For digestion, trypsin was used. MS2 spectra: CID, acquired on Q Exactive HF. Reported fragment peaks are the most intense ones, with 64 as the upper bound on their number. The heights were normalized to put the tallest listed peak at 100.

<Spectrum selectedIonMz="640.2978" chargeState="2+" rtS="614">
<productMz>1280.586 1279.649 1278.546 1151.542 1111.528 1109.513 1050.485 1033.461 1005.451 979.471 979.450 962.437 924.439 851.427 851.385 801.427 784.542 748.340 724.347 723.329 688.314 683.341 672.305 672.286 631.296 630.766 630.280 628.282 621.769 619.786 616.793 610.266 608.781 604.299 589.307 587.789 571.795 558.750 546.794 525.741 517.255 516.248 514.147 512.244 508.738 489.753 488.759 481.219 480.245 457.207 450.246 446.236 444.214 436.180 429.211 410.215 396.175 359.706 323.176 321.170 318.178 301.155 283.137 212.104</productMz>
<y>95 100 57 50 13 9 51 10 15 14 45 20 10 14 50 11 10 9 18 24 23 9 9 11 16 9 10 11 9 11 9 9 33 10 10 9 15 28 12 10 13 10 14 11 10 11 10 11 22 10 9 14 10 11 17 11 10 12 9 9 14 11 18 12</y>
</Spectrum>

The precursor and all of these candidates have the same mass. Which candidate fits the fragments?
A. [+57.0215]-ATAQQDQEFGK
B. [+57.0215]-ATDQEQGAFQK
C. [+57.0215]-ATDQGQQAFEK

Choose A, [+57.0215]-ATAQQDQEFGK. Matched ions (b and y): 10 for A, 3 for B and 3 for C.

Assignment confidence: good, 85%
Marked peaks:
y4: 480.245
y6 +DQ: 723.329
y7 +Q: 851.385
y8 +Q: 979.450
y9 +A: 1050.485
y9^2+: 525.741
y10 +T: 1151.542
b3 +[+57.0215]-ATA: 301.155
b4 +Q: 429.211
b6 +QD: 672.286
y8-NH3: 962.437
y8-H2O^2+: 481.219
y9-NH3: 1033.461
b2-H2O: 212.104
b3-H2O: 283.137
parent-H2O^2+: 631.296